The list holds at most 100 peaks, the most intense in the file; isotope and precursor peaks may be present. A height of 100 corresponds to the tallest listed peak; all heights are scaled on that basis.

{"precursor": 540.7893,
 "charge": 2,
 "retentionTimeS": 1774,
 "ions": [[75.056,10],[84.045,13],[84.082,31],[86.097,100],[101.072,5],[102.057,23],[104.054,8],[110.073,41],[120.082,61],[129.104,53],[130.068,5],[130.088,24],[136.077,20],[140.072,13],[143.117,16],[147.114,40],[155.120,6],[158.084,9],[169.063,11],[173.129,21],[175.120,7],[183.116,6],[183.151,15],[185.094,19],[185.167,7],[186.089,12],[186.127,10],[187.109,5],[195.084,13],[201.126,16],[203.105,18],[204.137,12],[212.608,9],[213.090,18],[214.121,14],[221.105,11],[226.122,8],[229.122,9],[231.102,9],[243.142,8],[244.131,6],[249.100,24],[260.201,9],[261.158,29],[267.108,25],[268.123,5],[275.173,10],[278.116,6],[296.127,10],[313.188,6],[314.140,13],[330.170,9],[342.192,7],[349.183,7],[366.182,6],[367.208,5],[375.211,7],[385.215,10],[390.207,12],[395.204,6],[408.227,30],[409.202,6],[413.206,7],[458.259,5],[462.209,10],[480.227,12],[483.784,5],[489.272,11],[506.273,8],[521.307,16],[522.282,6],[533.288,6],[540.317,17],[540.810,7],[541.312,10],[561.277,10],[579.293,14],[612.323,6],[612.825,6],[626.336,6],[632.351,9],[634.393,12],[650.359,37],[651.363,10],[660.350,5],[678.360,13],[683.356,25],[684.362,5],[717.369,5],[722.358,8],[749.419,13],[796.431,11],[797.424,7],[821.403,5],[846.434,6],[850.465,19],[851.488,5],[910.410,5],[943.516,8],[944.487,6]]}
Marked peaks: immonium E-H2O = 84.045; immonium K-NH3 = 84.082; immonium L/I = 86.097; a1 = 102.057; immonium F = 120.082; y1-H2O = 129.104; y1-NH3 = 130.088; y1 = 147.114; a2 = 203.105; b2-H2O = 213.090; b2 = 231.102; y2-NH3 = 244.131; y2 = 261.158; b3-H2O = 314.140; internal TVE = 330.170; y6++ = 375.211; internal EIF = 390.207; y3 = 408.227; b4-H2O = 413.206; internal VEIF = 489.272; y4 = 521.307; y5-H2O = 632.351; y5 = 650.359; y5 M+1 = 651.363; y6 = 749.419; y7 = 850.465
Top hit: ETTVEIFNK, probability 0.99
Modifications: none
Mass error: +13.1 ppm
Bond coverage: 7 of 8
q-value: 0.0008
Protein's organism: Homo sapiens
Cleavage: one end was not made by the enzyme

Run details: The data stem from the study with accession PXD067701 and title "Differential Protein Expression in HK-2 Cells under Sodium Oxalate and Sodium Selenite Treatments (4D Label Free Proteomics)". Taxonomy: Homo sapiens. Human proximal tubular HK-2 cells were exposed to sodium oxalate (with sodium selenite also studied) to investigate oxalate-induced injury and ferroptosis by label-free proteomics. These runs hold untreated HK-2 cells and sodium oxalate-treated cells, three replicates each. Experimental condition: strain: HK-2; material: cells. For digestion, trypsin was used. Instrument = Q Exactive; fragmentation = HCD.